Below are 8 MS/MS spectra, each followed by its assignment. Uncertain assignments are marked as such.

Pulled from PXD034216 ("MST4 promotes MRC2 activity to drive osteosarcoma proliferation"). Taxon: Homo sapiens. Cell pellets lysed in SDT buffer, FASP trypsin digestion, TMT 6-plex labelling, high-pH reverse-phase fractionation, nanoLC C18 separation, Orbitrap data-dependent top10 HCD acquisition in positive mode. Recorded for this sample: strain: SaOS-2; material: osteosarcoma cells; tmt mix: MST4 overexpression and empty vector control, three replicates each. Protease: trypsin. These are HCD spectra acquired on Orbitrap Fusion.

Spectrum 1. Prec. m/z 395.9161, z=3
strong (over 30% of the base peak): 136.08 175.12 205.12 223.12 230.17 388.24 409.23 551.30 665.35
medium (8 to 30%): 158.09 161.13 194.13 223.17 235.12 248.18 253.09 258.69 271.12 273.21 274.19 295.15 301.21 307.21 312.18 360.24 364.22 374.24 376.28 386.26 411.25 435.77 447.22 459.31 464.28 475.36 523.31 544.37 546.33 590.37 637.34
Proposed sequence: not identified
Observed mass: 1184.726 Da

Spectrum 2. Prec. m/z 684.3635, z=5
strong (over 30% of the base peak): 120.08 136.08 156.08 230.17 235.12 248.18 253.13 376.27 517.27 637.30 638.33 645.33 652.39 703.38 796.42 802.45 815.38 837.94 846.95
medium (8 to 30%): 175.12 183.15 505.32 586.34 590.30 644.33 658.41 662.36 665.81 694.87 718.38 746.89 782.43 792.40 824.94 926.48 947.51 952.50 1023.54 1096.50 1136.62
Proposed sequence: unidentified
Observed mass: 3416.781 Da

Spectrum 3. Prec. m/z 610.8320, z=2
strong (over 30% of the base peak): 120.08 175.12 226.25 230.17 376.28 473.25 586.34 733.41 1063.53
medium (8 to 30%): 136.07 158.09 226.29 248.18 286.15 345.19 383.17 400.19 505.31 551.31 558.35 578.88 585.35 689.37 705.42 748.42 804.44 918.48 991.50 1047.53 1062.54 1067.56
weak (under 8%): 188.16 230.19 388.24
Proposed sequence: (+229.16)-GGELFANQR
Probability correct: 90%
Mods: a TMT 6/10/11-plex tag on the N-terminus
Precursor error: -1.5 ppm
Observed mass: 1219.649 Da
Order taken from the database: G1-E3
What each peak is:
  230.17 tag ion
  175.12 y1
  586.34 b4
  733.41 b5
  120.08 imm F
  473.25 b3
  804.44 b6
  918.48 b7
  748.42 y6
  158.09 y1-NH3
  400.19 y3-NH3
  286.15 y2-NH3

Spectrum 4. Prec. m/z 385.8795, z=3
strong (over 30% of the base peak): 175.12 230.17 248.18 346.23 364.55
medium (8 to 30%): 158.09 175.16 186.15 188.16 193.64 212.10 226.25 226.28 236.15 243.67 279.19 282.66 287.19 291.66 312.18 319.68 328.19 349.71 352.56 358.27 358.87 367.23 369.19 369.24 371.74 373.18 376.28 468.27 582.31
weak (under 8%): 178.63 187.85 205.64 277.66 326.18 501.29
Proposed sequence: no peptide assigned
Observed mass: 1154.617 Da

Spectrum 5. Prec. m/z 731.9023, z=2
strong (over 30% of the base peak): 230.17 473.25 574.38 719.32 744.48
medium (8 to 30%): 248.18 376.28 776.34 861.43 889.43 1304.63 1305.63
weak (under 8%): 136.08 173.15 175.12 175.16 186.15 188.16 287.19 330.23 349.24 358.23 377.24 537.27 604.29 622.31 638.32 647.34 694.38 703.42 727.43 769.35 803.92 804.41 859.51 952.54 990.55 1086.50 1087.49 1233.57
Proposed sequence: none found
Observed mass: 1461.790 Da

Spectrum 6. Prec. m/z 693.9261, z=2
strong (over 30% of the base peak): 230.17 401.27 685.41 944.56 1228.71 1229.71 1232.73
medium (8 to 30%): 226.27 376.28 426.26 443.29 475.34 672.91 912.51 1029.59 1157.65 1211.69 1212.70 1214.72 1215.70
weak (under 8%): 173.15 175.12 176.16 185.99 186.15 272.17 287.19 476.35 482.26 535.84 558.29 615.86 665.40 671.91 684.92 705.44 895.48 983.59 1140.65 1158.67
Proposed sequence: (+229.16)-GRPAATEVK(+229.16)
Probability correct: 75%
Observed mass: 1385.838 Da
What each peak is:
  685.41 precursor-NH3(2+)
  230.17 tag ion
  944.56 y7
  443.29 b2
  376.28 y1
  475.34 y2
  912.51 b7
  426.26 b2-NH3
  684.92 precursor-H2O(2+)
  895.48 b7-NH3
  705.44 y4
  287.19 b1
  665.40 b5-NH3

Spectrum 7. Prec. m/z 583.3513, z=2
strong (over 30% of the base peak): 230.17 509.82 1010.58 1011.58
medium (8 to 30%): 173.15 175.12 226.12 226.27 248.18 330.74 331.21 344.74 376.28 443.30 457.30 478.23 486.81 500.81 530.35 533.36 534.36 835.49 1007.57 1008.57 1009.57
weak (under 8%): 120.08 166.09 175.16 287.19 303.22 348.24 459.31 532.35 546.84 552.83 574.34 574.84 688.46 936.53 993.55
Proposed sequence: unassigned
Observed mass: 1164.688 Da

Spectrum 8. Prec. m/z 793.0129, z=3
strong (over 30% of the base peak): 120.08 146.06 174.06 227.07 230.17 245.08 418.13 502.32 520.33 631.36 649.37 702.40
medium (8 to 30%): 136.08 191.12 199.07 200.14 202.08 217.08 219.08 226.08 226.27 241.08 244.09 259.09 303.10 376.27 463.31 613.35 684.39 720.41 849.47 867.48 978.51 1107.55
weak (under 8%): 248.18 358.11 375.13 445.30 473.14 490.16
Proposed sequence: unassigned
Observed mass: 2376.017 Da